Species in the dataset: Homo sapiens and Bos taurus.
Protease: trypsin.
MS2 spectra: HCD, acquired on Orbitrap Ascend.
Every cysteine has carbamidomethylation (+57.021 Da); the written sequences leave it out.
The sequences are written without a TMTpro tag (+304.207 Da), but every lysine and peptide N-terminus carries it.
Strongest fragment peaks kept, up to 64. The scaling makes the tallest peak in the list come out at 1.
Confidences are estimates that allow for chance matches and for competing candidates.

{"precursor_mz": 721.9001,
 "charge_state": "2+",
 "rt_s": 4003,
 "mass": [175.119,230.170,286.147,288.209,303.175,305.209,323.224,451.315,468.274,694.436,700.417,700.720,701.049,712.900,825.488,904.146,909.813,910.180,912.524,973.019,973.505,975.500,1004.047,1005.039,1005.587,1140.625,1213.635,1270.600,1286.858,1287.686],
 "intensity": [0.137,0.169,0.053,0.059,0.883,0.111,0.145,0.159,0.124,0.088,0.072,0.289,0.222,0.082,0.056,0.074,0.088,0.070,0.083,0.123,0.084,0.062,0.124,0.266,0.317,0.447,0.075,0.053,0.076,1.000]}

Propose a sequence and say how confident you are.
* YLLMSIDQR	0.99

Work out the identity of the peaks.
  175.119 y1
  286.147 y2-NH3
  303.175 y2
  468.274 b1
  694.436 b3
  712.900 p-H2O^2
  825.488 b4
  912.524 b5
  1140.625 b7

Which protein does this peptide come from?
Small ribosomal subunit protein uS15m (MRPS15, P82914, Homo sapiens), residues 155 to 163.